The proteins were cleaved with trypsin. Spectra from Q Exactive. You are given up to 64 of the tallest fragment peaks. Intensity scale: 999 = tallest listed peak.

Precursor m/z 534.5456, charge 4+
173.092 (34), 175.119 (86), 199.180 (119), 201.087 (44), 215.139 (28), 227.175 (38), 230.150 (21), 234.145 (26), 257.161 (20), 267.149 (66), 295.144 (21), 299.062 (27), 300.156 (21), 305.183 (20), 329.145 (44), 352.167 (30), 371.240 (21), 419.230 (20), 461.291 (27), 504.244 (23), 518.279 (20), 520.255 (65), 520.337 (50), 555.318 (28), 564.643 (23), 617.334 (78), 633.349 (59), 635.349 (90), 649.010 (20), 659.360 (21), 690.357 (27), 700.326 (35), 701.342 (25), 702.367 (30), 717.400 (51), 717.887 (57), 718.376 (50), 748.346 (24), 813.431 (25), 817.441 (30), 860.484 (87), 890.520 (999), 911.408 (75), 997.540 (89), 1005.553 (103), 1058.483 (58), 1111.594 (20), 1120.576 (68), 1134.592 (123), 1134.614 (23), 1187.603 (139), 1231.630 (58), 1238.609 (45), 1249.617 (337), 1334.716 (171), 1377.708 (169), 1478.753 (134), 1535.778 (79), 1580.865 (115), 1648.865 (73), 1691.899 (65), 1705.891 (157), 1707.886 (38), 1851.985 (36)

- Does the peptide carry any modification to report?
  None to report.

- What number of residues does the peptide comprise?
  19 residues.

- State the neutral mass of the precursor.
  Computed: 2134.153 Da. Method: (m/z − 1.00728) × 4.

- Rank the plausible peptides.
  IIAEQFVSIHHNLLTNASK - confident

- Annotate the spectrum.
  y2 +SK 234.145, y3 +A 305.183, y4 +N 419.230, y6 +LT 633.349, y8 +NL 860.484, y9 +H 997.540, y10 +H 1134.592, y12 +SI 1334.716, y13++ +V 717.400, y14 +F 1580.865, b2 +II 227.175, b5 +AEQ 555.318, y12-NH3++ 659.360, y15-NH3 1691.899, a2 199.180, AEQ internal 329.145, EQFV internal 504.244
Probably co-isolated: AGKAEQDLLFFYDDNKEK/4 at m/z 533.51, with b3 257.161, b7 700.326, y6 748.346, y7 911.408, y8 1058.483